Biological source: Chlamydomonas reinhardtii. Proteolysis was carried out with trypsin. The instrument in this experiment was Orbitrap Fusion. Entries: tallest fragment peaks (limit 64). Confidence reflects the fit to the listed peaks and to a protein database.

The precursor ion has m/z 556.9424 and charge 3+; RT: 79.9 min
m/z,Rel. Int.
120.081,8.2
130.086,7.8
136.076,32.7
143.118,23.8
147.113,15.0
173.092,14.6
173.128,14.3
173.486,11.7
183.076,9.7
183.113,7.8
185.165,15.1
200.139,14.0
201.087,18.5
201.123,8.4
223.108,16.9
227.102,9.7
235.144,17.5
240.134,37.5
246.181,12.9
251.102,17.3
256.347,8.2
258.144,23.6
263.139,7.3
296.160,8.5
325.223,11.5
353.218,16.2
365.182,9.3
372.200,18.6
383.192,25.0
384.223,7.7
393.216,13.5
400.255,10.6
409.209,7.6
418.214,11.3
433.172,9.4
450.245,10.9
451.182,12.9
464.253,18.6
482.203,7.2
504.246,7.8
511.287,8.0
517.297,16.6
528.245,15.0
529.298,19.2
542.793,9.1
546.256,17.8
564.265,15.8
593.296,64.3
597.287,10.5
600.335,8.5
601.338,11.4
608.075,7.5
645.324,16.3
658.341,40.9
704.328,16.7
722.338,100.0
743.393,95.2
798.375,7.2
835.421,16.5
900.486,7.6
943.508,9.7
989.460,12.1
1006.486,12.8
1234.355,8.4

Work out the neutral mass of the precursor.
The value is 1667.805 Da, the product of (m/z − 1.00728) and 3.

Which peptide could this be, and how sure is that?
EALSYVGNIEEAM[+15.9949]VK
Match probability: 99%
Other possibilities: n/a

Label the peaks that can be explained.
722.338 is y6, 593.296 is y5, 658.341 is y6-CH4SO, 136.076 is Imm-Y, 383.192 is b4-H2O, 529.298 is y5-CH4SO, 464.253 is y4, 201.087 is b2, 546.256 is b5-H2O, 235.144 is YV-CO internal, 251.102 is SY internal, 223.108 is SY-CO internal, 704.328 is y6-H2O, 835.421 is y7, 645.324 is b6-H2O, 564.265 is b5, 147.113 is y1, 173.092 is a2, 173.128 is LS-CO internal, 393.216 is y3, 246.181 is y2, 1006.486 is y9, 989.460 is y9-NH3, 418.214 is y7++, 400.255 is y4-CH4SO, 183.076 is b2-H2O, 296.160 is b3-H2O, 201.123 is LS internal, 183.113 is LS-H2O internal, 130.086 is y1-NH3, 384.223 is VGNI internal, 409.209 is y7-H2O++, 263.139 is YV internal